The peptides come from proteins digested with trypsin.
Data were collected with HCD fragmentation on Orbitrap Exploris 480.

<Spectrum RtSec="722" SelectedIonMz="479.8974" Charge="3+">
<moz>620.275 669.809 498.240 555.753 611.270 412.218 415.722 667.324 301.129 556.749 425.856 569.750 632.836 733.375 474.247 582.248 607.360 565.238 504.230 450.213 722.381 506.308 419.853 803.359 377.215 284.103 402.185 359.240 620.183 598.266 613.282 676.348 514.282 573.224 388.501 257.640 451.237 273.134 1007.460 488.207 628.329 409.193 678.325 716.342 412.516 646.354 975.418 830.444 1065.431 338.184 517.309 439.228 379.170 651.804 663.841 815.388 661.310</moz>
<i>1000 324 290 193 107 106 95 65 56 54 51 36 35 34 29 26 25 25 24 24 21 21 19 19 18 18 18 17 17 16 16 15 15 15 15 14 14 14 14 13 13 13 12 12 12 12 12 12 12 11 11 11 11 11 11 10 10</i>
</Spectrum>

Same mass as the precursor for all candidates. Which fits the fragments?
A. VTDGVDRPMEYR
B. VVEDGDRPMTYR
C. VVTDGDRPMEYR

The answer is VVEDGDRPMTYR, option B. Matched fragment ions of the b and y series: 3 for A, 8 for B and 5 for C.

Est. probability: 99%
Ion assignments: 338.184: y2; 412.218: y6^2; 439.228: y3; 498.240: y8^2; 555.753: y9^2; 611.270: y10-H2O^2; 620.275: y10^2; 667.324: y5; 669.809: y11^2